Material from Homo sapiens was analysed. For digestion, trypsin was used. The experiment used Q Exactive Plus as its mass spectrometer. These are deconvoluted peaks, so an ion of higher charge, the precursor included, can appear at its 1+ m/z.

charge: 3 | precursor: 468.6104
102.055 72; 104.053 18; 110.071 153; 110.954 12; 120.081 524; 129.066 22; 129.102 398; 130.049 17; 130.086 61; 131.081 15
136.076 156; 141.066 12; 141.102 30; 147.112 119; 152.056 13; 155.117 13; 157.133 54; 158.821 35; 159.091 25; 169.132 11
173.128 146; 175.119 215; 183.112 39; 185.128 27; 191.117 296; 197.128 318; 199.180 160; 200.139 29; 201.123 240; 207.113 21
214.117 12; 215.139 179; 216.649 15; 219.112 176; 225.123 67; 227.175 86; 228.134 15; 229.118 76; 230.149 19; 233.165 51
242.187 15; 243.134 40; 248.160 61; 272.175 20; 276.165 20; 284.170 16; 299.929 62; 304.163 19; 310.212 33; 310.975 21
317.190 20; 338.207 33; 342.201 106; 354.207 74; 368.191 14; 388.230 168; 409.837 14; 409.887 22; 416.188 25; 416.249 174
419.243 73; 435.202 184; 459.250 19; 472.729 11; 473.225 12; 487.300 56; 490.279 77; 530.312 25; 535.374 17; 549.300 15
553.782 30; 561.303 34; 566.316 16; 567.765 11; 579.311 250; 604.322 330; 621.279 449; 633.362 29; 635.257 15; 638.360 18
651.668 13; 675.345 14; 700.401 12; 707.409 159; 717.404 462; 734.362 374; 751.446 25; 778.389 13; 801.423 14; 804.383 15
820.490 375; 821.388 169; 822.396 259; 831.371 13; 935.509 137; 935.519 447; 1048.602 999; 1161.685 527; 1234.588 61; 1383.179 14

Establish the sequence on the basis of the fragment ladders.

Neutral precursor mass: 1402.809 Da, from m/z 468.6104 at charge 3+.

The y series goes from the C-terminus, and its starting value is water plus a proton (19.018):
y1 147.112: +128.094 = K
y2 248.160: +101.048 = T
y4 416.249: +168.089 = a gap (could be A + P, in either order)
y5 579.311: +163.062 = Y
y6 707.409: +128.098 = K
y7 820.490: +113.081 = L/I
y8 935.519: +115.029 = D
y9 1048.602: +113.083 = L/I
y10 1161.685: +113.083 = L/I
Subtracting the last y ion from MH+: 242.13 = a gap (could be E + L/I, or K + N, in either order)

Combined: [242.13]LLDLKY[168.089]TK. These steps give only the mass of each gap. Each L may be isoleucine.

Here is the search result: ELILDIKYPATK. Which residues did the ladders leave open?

EL weighs 242.127, for the gap of 242.13.
PA weighs 168.090, for the gap of 168.089.
Peptide mass: 1402.807 Da (calculated).

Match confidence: 99%
What each peak is:
y(9)+ 1048.602
y(10)+ 1161.685
y(8)+ 935.519
y(1)-H2O+ 129.102
y(7)+ 820.490
y(5)+ 579.311
a(2)+ 215.139
y(4)+ 416.249
y(6)+ 707.409
imm(Y) 136.076
y(1)+ 147.112
internal-ILD 342.201
y(6)++ 354.207
a(1)+ 102.055
b(2)-H2O+ 225.123
y(1)-NH3+ 130.086
y(2)+ 248.160
b(2)+ 243.134
y(5)-H2O+ 561.303
b(3)-H2O+ 338.207
y(2)-H2O+ 230.149
b(5)-H2O+ 566.316